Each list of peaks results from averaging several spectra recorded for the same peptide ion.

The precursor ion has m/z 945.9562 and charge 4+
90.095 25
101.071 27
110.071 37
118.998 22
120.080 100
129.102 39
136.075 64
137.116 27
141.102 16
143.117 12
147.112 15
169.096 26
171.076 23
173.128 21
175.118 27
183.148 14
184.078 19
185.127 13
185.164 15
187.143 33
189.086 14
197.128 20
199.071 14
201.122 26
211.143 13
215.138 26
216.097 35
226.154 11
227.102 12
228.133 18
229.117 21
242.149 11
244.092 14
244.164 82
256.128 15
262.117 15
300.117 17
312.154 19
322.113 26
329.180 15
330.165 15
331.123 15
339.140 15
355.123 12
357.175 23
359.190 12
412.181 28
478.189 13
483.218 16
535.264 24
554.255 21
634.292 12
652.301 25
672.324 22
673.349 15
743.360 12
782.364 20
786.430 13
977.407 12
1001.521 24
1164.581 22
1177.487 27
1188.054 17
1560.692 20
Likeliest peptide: ITDTSSVFNTDLLYTIELGHGLNVAECMAHSAMAR
How sure: probable, 90%
Modifications: none
Theoretical neutral mass: 3779.7957 Da
Intensity explained: 35%
Backbone bonds with an ion: 9 of 34
Protein: Fumarate reductase flavoprotein subunit (frdA, P00363)
Organism: Escherichia coli
Order not shown by the fragments: I1-T2, T4-H20, G21-V24, A25-E26, C27-M28, S31-A34
Identified fragments:
90.095 25 unassigned
101.071 27 unassigned
110.071 37 imm H
118.998 22 unassigned
120.080 100 imm F
129.102 39 unassigned
136.075 64 imm Y
137.116 27 unassigned
141.102 16 unassigned
143.117 12 unassigned
147.112 15 unassigned
169.096 26 unassigned
171.076 23 unassigned
173.128 21 unassigned
175.118 27 y1
183.148 14 unassigned
184.078 19 unassigned
185.127 13 unassigned
185.164 15 unassigned
187.143 33 a2
189.086 14 unassigned
197.128 20 b2-H2O
199.071 14 unassigned
201.122 26 unassigned
211.143 13 unassigned
215.138 26 b2
216.097 35 unassigned
226.154 11 unassigned
227.102 12 unassigned
228.133 18 unassigned
229.117 21 unassigned
242.149 11 unassigned
244.092 14 unassigned
244.164 82 unassigned
256.128 15 unassigned
262.117 15 unassigned
300.117 17 unassigned
312.154 19 b3-H2O
322.113 26 unassigned
329.180 15 unassigned
330.165 15 b3
331.123 15 int. NTD
339.140 15 unassigned
355.123 12 unassigned
357.175 23 unassigned
359.190 12 y3-H2O
412.181 28 unassigned
478.189 13 int. FNTD
483.218 16 unassigned
535.264 24 y5
554.255 21 unassigned
634.292 12 unassigned
652.301 25 unassigned
672.324 22 y6
673.349 15 unassigned
743.360 12 y7
782.364 20 unassigned
786.430 13 unassigned
977.407 12 y9
1001.521 24 unassigned
1164.581 22 unassigned
1177.487 27 y11
1188.054 17 unassigned
1560.692 20 y15

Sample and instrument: Sample origin: Escherichia coli. Fragmentation was carried out by HCD.